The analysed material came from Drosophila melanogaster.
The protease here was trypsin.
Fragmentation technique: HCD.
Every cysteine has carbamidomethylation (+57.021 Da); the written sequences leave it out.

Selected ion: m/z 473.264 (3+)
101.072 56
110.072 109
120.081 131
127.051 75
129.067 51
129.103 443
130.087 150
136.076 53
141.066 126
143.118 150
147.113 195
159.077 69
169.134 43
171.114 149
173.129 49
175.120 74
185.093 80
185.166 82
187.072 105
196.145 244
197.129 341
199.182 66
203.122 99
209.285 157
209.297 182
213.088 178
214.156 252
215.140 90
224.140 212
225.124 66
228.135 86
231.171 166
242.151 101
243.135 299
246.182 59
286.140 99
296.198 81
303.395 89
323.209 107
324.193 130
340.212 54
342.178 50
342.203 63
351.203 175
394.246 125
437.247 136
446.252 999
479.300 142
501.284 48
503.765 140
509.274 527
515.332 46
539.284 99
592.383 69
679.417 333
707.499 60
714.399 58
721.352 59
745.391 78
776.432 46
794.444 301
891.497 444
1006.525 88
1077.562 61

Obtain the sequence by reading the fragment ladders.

Precursor m/z = 473.264, charge = 3+, neutral mass = 1416.770 Da.

From a start of water plus a proton (19.018), the y ions read from the C-terminal end:
y1 147.113: +128.095 = K
y3 351.203: +204.090 = a gap that fits F + G (order open)
y4 479.300: +128.097 = K
y5 592.383: +113.083 = L/I
y6 679.417: +87.034 = S
y7 794.444: +115.027 = D
y8 891.497: +97.053 = P
y9 1006.525: +115.028 = D
y10 1077.562: +71.037 = A
Between the last y ion and the whole peptide (MH+): 340.22 = an unassigned stretch

From these steps alone: <340.22>ADPDSLK<204.090>K. Each L may be isoleucine.

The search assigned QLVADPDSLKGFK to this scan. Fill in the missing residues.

340.22 = QLV (calculated 340.211)
204.090 = GF (calculated 204.090)
Calculated mass 1416.761 Da; observed 1416.770 Da.

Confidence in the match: 0.99
Peak identities:
ion	m/z
a1	101.07
F immonium	120.08
y1-H2O	129.10
y1-NH3	130.09
int VA-CO	143.12
y1	147.11
int AD-CO	159.08
int VA	171.11
int DP-CO	185.09
int AD	187.07
int DP	213.09
a2	214.16
b2-H2O	224.14
b2-NH3	225.12
b2	242.15
int VAD	286.14
b3-H2O	323.21
b3-NH3	324.19
y6 2+	340.21
y3	351.20
b4-H2O	394.25
y8-H2O 2+	437.25
y8 2+	446.25
y4	479.30
y9 2+	503.77
b5-H2O	509.27
y10 2+	539.28
y5	592.38
y6	679.42
b7-H2O	721.35
y7-H2O	776.43
y7	794.44
y8	891.50
y9	1006.53
y10	1077.56